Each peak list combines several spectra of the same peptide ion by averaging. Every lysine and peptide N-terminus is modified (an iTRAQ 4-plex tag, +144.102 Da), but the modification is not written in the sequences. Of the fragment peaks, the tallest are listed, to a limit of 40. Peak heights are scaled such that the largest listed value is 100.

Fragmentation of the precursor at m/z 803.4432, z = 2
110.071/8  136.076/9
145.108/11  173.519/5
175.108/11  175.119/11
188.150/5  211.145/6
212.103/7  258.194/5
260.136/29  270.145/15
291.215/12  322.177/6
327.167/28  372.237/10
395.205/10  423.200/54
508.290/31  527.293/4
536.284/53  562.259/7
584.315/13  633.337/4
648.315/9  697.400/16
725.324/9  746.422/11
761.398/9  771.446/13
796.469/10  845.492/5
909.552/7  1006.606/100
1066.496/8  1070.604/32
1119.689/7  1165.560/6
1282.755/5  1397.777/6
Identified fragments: y1 at 175.119, y6 at 648.315, y7 at 761.398, y10 at 1070.604, b1 at 260.136, b2 at 423.200, b3 at 536.284, b4 at 633.337, b5 at 746.422, b6 at 845.492, y6-64 at 584.315, y7-64 at 697.400, y8-64 at 796.469, y9-64 at 909.552, y10-64 at 1006.606, y10-17(2+) at 527.293, y11-64 at 1119.689, y12-64 at 1282.755, a2 at 395.205, a3 at 508.290, precursor-64(2+) at 771.446, internal-LP at 211.145, internal-PTA at 270.145, internal-GPTA at 327.167, imm(Y) at 136.076, whole tag at 145.108
Best hit: DYLPLVLGPTAM(ox)R
Confidence in the match: 99%
Could also be: none found
PTMs: oxidation on M12
Molecular formula: C70[13C]3H120N17[15N]O20S

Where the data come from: Sample: Plasmodium falciparum. For these spectra the fragmentation method was HCD.